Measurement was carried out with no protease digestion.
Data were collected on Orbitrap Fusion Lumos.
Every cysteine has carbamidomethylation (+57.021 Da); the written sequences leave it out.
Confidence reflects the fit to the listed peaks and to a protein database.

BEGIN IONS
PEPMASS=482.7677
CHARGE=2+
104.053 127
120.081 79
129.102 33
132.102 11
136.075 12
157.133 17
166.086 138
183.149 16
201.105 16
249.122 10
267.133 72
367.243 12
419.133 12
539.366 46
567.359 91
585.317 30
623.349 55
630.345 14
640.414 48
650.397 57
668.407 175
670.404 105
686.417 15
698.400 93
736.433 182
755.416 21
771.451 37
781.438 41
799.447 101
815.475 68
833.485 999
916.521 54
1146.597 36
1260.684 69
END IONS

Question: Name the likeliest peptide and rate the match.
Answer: MPIRSLTF (confidence 0.99)

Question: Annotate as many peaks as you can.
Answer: 166.086: y1; 267.133: y2; 623.349: y5; 736.433: y6; 833.485: y7; 585.317: b5; 698.400: b6; 799.447: b7; 249.122: y2-H2O; 815.475: y7-H2O; 781.438: b7-H2O; 201.105: a2; 670.404: a6; 771.451: a7; 367.243: int. PIR; 567.359: int. PIRSL; 668.407: int. PIRSLT; 104.053: M immonium; 120.081: F immonium

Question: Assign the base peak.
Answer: You are looking at y7 at m/z 833.485, which corresponds to the last 7 residues (PIRSLTF), charge 1+.

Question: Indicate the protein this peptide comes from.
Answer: Superkiller complex protein 8 (SKIC8, Q9GZS3, Homo sapiens), residues 191 to 198.

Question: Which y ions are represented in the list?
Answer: y1, y2, y5, y6 and y7.

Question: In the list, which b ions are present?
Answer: b5, b6 and b7.